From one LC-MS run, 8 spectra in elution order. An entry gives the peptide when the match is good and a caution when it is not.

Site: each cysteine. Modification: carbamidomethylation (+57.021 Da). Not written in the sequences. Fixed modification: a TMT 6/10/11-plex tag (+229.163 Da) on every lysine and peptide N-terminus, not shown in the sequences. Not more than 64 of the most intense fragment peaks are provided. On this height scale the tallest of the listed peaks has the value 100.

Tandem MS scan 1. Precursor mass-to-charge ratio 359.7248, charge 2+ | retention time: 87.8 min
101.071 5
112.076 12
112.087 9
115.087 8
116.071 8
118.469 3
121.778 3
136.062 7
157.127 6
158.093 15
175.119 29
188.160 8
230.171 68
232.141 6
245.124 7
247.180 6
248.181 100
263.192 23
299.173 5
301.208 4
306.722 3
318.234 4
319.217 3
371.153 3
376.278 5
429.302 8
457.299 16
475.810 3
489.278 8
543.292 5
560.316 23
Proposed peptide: no reliable match

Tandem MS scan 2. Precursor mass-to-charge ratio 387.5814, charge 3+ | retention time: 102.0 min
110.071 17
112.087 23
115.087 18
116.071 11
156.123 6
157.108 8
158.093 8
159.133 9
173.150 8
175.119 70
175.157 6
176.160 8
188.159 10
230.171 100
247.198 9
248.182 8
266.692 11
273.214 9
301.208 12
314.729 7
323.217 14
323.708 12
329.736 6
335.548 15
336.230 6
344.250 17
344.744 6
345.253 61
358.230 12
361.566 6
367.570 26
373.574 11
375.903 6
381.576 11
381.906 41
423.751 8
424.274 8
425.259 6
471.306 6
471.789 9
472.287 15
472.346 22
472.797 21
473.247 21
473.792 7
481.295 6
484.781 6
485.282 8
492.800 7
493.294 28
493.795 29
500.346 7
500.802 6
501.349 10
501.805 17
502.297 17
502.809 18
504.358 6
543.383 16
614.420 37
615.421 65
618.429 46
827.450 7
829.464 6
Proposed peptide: no peptide assigned

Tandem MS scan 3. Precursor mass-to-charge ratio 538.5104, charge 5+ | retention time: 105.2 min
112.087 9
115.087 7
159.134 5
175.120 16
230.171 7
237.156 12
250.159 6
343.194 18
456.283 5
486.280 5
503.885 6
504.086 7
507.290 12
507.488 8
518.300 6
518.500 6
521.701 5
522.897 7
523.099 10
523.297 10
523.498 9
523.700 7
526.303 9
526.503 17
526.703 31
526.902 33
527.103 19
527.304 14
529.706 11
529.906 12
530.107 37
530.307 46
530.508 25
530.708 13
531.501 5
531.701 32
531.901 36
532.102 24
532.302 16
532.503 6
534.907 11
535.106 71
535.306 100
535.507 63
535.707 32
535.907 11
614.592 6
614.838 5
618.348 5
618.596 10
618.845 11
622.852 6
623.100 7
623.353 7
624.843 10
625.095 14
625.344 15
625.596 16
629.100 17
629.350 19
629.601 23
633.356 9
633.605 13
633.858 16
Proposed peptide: SRPETGRPRPKGPEGERPAR
How sure: probable
Explained peaks: precursor-NH3^5 M+1 (535.306); precursor-NH3^5 (535.106); precursor-NH3^5 M+2 (535.507); precursor-NH3^5 M+3 (535.707); y6^2 (343.194); y1 (175.120); b2^2 (237.156); b7^2 (507.290); precursor-H2O^5 (534.907); immonium R-NH3 (112.087); whole tag (230.171); y4^2 (250.159); b2-NH3 (456.283)

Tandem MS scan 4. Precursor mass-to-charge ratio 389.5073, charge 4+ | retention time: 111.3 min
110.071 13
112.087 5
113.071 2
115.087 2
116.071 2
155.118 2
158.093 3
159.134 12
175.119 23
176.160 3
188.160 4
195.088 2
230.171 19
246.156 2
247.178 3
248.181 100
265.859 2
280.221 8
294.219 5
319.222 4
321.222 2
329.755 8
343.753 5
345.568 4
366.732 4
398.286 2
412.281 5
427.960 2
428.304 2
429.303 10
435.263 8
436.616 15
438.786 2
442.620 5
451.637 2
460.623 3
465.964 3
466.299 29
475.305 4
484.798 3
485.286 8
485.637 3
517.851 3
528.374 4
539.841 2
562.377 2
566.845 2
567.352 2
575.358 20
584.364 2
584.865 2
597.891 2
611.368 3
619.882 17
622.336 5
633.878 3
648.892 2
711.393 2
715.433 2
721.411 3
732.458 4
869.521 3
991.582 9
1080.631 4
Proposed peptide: unassigned

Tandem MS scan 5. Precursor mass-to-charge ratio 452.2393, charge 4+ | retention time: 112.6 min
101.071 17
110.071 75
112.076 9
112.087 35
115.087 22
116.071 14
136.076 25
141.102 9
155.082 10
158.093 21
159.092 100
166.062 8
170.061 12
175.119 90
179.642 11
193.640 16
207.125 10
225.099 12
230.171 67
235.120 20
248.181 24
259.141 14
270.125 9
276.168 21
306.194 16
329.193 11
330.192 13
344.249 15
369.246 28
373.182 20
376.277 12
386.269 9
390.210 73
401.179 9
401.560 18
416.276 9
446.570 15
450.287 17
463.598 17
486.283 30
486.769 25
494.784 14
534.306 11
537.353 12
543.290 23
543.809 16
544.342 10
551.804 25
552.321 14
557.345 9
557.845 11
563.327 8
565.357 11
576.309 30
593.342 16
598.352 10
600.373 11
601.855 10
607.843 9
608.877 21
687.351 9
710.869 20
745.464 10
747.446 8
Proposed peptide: RPAYRDNQWNTR
How sure: possible
Explained peaks: immonium W (159.092); y1 (175.119); y3 (390.210); whole tag (230.171); immonium R-NH3 (112.087); immonium Y (136.076); b7^2 (551.804); b7-NH3^2 (543.290); y2 (276.168); y1-NH3 (158.093); y3-NH3 (373.182); immonium Q (101.071); b1^2 (193.640); b6^2 (494.784); y2-NH3 (259.141); b6^3 (330.192); b1 (386.269)

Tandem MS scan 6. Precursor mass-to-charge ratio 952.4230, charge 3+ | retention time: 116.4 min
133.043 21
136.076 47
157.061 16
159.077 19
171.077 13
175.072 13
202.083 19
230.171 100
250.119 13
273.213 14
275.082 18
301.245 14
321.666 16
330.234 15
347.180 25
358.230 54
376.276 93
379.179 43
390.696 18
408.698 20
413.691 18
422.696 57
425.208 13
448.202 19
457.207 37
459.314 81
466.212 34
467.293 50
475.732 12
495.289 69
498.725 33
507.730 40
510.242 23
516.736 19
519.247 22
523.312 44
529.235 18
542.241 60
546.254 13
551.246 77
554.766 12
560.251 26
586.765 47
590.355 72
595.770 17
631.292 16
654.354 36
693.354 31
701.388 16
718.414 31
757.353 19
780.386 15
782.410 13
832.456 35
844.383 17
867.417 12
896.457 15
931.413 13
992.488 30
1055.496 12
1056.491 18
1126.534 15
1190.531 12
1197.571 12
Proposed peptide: QHM[Oxidation]DSSTSAASSSNYCNQMM[Oxidation]K
How sure: confident
Explained peaks: whole tag (230.171); y1 (376.276); y2-CH4SO (459.314); b8-H2O^2 (551.246); y3-CH4SO (590.355); b2 (495.289); b5^2 (422.696); b1 (358.230); a2 (467.293); immonium Y (136.076); b9-H2O^2 (586.765); y2 (523.312); b4^2 (379.179); b7-H2O^2 (507.730); b6-H2O^2 (457.207); y3 (654.354); y5-CH4SO (832.456); b6^2 (466.212); b4-CH4SO (693.354); y4-CH4SO (718.414); y6-CH4SO (992.488); b8^2 (560.251); immonium C(cam) (133.043); internal-SN (202.083); b4 (757.353); internal-SA (159.077); b7^2 (516.736); internal-CN (275.082); y6 (1056.491); b5-H2O^2 (413.691); b9^2 (595.770); b5 (844.383); internal-SS-H2O (157.061); b10^2 (631.292); b3^2 (321.666); b9-CH4SO (1126.534); a1 (330.234); b5-CH4SO (780.386); y5 (896.457); b6 (931.413); internal-SS (175.072); y4 (782.410); b10-CH4SO (1197.571); b6-CH4SO (867.417); b9 (1190.531); b8-CH4SO (1055.496)

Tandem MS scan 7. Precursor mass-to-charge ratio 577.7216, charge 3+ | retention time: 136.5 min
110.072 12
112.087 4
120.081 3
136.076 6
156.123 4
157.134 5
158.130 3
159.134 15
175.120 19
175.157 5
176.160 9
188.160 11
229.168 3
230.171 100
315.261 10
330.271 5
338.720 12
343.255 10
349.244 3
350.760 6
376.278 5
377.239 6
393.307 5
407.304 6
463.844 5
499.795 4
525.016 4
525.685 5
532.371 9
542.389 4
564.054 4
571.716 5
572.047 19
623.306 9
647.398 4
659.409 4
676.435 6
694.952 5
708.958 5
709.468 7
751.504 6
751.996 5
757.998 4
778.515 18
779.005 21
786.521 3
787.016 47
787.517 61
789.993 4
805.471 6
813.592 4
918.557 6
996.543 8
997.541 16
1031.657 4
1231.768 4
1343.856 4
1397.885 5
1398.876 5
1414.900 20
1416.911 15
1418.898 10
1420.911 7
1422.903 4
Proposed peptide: IKLIEGSKR
How sure: confident
Explained peaks: whole tag (230.171); y1 (175.120); precursor-NH3^3 (572.047); y4^2 (338.720); a1 (315.261); b1 (343.255); y2 (532.371); b2^2 (350.760); b3^2 (407.304); y4 (676.435); y5 (805.471); y6 (918.557); b4^2 (463.844); precursor-H2O^3 (571.716); y8^2 (694.952); immonium R-NH3 (112.087); y4-NH3 (659.409); y7 (1031.657); b3 (813.592)

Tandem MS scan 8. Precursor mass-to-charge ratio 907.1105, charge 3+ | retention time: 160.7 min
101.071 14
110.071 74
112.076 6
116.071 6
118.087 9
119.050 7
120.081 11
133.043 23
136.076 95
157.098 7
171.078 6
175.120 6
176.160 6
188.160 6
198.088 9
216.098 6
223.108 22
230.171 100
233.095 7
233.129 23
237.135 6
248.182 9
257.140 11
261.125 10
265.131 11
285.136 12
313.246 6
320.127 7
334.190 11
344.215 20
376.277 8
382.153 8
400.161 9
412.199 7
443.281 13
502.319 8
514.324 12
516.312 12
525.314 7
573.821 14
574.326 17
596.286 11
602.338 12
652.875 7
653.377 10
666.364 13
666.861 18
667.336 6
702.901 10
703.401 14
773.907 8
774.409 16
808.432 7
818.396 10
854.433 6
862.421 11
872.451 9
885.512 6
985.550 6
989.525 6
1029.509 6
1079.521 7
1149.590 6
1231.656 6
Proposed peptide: unknown

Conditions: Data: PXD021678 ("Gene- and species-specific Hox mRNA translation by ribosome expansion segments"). Derived from Mus musculus. The study asks how a stem-loop in the 5' UTR of mouse Hoxa9 mRNA recruits ribosomes through rRNA expansion segment ES9S. RNA-protein complexes were pulled down with 4xS1m-aptamer fusion RNAs (Hoxa9 elements P3 and P4 in C3H/10T1/2 cell lysate; Hoxa9 IRES180 and an unrelated viral IRES in E11.5 embryo lysate) against an aptamer-only control, and quantified by TMT 6plex. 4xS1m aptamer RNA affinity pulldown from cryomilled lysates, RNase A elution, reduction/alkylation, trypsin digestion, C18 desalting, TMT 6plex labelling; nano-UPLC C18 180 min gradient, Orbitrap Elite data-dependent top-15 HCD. Experimental condition: strain: C3H/10T1/2; material: cell lysate; extract: 4xS1m aptamer RNA pulldown, RNase A eluate. Proteolysis was carried out with trypsin. Setup: LTQ Orbitrap Elite, HCD.